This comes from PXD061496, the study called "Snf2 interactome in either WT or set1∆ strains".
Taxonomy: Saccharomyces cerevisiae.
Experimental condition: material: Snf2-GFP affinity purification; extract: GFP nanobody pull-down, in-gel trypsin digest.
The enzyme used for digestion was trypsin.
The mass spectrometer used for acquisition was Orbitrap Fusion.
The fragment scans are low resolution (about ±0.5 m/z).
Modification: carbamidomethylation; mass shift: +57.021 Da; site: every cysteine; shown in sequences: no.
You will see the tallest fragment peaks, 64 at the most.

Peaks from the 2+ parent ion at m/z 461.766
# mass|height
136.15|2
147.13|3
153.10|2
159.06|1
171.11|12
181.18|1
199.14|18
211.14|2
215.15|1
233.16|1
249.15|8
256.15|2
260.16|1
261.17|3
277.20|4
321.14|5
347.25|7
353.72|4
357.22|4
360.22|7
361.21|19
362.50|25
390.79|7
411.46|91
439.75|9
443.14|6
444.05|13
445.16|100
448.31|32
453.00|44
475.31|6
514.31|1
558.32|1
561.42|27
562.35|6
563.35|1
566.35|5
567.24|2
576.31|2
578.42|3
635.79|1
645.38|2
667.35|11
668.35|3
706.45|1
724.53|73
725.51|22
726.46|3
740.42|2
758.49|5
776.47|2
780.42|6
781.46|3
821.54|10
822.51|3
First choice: TPYLTSLK
Match probability: 99%
Not ruled out: -
Share of listed intensity explained: 58%
Bonds covered: 6 of 7
Source protein: SWI/SNF chromatin-remodeling complex subunit SWI1 (SWI1, P09547)
Protein's organism: Saccharomyces cerevisiae
Observed mass: 921.517 Da
Order not fixed by the main ion series: S6-L7
Annotated peaks:
m/z 136.15: Y immonium
m/z 147.13: y1
m/z 171.11: a2
m/z 181.18: b2-H2O
m/z 199.14: b2
m/z 347.25: y3
m/z 411.46: y7²⁺
m/z 448.31: y4
m/z 453.00: parent-H2O²⁺
m/z 475.31: b4
m/z 558.32: b5-H2O
m/z 561.42: y5
m/z 562.35: y5 iso1
m/z 576.31: b5
m/z 645.38: b6-H2O
m/z 724.53: y6
m/z 725.51: y6 iso1
m/z 758.49: b7-H2O
m/z 776.47: b7
m/z 821.54: y7
m/z 822.51: y7 iso1